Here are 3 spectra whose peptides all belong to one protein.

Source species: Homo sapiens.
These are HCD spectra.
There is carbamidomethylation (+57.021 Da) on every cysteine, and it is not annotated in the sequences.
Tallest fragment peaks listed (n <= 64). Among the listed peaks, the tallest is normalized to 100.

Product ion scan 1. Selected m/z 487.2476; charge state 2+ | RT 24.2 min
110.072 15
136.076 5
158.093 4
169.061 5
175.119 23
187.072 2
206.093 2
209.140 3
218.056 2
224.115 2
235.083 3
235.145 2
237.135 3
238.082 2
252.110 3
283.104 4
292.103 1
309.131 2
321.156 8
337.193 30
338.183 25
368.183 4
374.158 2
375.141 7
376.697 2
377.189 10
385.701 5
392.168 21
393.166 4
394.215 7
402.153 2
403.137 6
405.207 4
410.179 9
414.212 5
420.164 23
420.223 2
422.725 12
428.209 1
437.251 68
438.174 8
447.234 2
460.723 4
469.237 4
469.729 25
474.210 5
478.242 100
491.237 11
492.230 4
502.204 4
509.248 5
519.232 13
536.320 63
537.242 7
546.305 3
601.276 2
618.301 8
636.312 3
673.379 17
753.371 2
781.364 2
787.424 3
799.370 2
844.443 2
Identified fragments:
m/z 175.12: y1 +R
m/z 338.18: y2 +Y
m/z 437.25: y3 +V
m/z 536.32: y4 +V
m/z 673.38: y5 +H
m/z 337.19: y5(2+)
m/z 787.42: y6 +N
m/z 394.22: y6(2+)
m/z 844.44: y7 +G
m/z 422.73: y7(2+)
m/z 187.07: b2 +EG
m/z 438.17: b4 +NH
m/z 537.24: b5 +V
m/z 636.31: b6 +V
m/z 799.37: b7 +Y
m/z 158.09: y1-17
m/z 321.16: y2-17
m/z 420.22: y3-17
m/z 385.70: y6-17(2+)
m/z 414.21: y7-17(2+)
m/z 169.06: b2-18
m/z 283.10: b3-18
m/z 420.16: b4-18
m/z 519.23: b5-18
m/z 618.30: b6-18
m/z 781.36: b7-18
m/z 410.18: a4
m/z 509.25: a5
m/z 478.24: parent-18(2+)
m/z 209.14: internal HV-28
m/z 224.12: internal NH-28
m/z 237.14: internal HV
m/z 252.11: internal NH
m/z 309.13: internal GNH
m/z 110.07: imm(H)
m/z 136.08: imm(Y)
Peptide call: EGNHVVYR
P(correct): 99%
Alternatives: none

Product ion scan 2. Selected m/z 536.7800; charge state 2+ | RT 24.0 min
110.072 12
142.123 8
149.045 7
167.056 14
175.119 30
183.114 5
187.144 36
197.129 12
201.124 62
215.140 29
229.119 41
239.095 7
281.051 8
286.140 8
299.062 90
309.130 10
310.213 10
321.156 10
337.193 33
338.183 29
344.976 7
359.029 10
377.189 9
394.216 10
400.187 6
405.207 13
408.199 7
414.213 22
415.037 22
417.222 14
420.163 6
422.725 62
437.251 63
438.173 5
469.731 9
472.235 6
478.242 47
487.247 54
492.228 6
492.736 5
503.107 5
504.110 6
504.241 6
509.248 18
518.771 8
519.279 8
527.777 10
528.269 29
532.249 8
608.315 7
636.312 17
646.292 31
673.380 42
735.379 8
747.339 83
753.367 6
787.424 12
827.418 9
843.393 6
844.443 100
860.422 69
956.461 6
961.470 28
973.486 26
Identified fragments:
m/z 175.12: y1 +R
m/z 338.18: y2 +Y
m/z 437.25: y3 +V
m/z 673.38: y5 +HV
m/z 337.19: y5(2+)
m/z 787.42: y6 +N
m/z 394.22: y6(2+)
m/z 844.44: y7 +G
m/z 422.73: y7(2+)
m/z 973.49: y8 +E
m/z 487.25: y8(2+)
m/z 229.12: b2 +VE
m/z 286.14: b3 +G
m/z 400.19: b4 +N
m/z 636.31: b6 +HV
m/z 735.38: b7 +V
m/z 321.16: y2-17
m/z 827.42: y7-17
m/z 414.21: y7-17(2+)
m/z 956.46: y8-17
m/z 478.24: y8-18(2+)
m/z 201.12: a2
m/z 608.32: a6
m/z 527.78: parent-18(2+)
m/z 528.27: parent-17(2+)
m/z 309.13: internal GNH
m/z 408.20: internal GNHV
m/z 438.17: internal EGNH
m/z 110.07: imm(H)
Peptide call: VEGNHVVYR
P(correct): 99%
Alternatives: none

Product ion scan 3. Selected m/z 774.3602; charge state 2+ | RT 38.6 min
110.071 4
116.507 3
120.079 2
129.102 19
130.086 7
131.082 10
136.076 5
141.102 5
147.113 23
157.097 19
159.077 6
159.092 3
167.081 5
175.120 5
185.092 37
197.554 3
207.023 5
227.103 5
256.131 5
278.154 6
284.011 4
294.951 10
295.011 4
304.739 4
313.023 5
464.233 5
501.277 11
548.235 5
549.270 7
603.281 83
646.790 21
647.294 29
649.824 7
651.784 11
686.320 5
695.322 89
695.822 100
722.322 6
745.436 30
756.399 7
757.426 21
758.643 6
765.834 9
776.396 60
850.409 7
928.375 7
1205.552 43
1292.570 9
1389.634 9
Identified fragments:
m/z 147.11: y1 +K
m/z 278.15: y2 +M
m/z 464.23: y3 +W
m/z 722.32: y5 +EE
m/z 850.41: y6 +K
m/z 1205.55: y9 +PEE
m/z 603.28: y9(2+)
m/z 1292.57: y10 +S
m/z 646.79: y10(2+)
m/z 1389.63: y11 +P
m/z 695.32: y11(2+)
m/z 159.08: b2 +SA
m/z 256.13: b3 +P
m/z 129.10: y1-18
m/z 130.09: y1-17
m/z 686.32: y11-18(2+)
m/z 131.08: a2
m/z 765.83: parent-17(2+)
m/z 157.10: internal PS-28
m/z 167.08: internal PS-18
m/z 185.09: internal PS
m/z 227.10: internal PE
m/z 159.09: imm(W)
m/z 647.29: y10(2+)+i
m/z 695.82: y11(2+)+i
Peptide call: SAPSPEEKEEWMK
P(correct): 99%
Alternatives: none

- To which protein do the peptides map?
  Cytohesin-3 (CYTH3, O43739).

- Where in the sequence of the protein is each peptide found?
  VEGNHVVYR (352-360), EGNHVVYR (353-360), SAPSPEEKEEWMK (362-374).

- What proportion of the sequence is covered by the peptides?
  22 of its 400 residues (6%).